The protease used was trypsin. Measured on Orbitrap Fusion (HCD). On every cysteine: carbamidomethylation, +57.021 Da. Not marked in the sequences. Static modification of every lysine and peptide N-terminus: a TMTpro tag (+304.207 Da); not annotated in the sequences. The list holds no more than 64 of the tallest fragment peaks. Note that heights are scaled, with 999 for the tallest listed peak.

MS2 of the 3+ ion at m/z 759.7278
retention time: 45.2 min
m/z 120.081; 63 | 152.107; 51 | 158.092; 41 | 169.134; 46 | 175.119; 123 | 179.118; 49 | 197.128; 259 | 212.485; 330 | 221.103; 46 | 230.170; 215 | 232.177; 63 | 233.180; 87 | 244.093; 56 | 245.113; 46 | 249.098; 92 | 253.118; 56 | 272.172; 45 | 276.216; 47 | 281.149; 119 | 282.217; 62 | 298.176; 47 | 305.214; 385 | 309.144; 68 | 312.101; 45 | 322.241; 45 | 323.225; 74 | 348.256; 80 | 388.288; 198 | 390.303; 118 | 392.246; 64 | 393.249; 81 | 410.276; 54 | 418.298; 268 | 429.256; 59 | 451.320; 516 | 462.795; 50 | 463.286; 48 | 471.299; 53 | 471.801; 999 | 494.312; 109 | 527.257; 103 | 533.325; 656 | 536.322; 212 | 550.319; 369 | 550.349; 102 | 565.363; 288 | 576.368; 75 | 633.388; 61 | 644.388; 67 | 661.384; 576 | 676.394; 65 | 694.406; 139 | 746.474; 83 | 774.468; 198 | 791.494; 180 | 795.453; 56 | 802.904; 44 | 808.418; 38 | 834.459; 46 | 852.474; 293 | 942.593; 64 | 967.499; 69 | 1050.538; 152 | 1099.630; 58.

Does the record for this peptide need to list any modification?
Yes, oxidation on M5 and oxidation on M8.

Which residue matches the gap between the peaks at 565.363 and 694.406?
Peak-to-peak difference 129.043; matches glutamate (E), residue mass 129.043.

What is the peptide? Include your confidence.
IDQLM[+15.9949]IEM[+15.9949]DGTENK (very strong, 98%)

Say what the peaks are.
305.21 = tag ion; 390.30 = a1; 418.30 = b1; 451.32 = y1; 533.33 = b2; 565.36 = y2; 633.39 = a3; 661.38 = b3; 676.39 = y3-H2O; 694.41 = y3; 746.47 = a4; 774.47 = b4; 795.45 = y4; 834.46 = y5-H2O; 852.47 = y5; 967.50 = y6; 1050.54 = y7-CH4SO; 1099.63 = b7-CH4SO